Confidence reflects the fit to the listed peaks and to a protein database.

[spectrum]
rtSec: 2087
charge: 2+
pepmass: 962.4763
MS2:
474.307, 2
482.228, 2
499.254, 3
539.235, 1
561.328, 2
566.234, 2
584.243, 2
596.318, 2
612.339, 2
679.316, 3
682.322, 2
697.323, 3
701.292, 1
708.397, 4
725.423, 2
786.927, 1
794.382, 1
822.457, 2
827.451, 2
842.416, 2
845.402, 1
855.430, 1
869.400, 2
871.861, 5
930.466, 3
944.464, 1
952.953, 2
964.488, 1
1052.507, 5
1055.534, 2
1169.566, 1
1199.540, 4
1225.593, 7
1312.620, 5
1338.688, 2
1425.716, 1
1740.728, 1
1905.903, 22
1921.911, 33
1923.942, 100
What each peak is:
474.31: y4
708.40: y6 +FS
822.46: y7 +N
1052.51: y9 +DD
1199.54: y10 +M[Oxidation]
1312.62: y11 +L
1425.72: y12 +I
499.25: b5
612.34: b6 +I
725.42: b7 +L
482.23: b5-NH3
855.43: b8-NH3
Likeliest peptide: QAADIILM[Oxidation]DDNFSSIVR
Chance of being right: 90%
Calculated monoisotopic mass: 1922.9408 Da
Mass error: -1.4 ppm
Matched intensity: 14%
Cleavages seen: 7 of 16
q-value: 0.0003
Probable co-eluting peptide: M[Oxidation]STTFIGNSTAIQEMFK (2+, m/z 961.46): b5 584.24, y5 682.32, b6 697.32, y11 1225.59, y12 1338.69

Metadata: The sample is from Phytophthora nicotianae. Flagella and cell bodies separated, membrane proteins enriched (Mem-PER kit), SDS-PAGE gel bands trypsin-digested, C18 desalted; nanoElute C18 Aurora column, timsTOF Pro, positive DDA-PASEF, PEAKS label-free quantification. Sample conditions: material: zoospore flagella membrane fraction; time: zoospore stage; medium: V8 liquid medium, then 2% water agar for 7 days, zoospores released in water; extract: membrane-enriched (Mem-PER), SDS-PAGE gel band in-gel tryptic digest. Proteolysis: trypsin. The mass spectrometer used for acquisition was timsTOF Pro.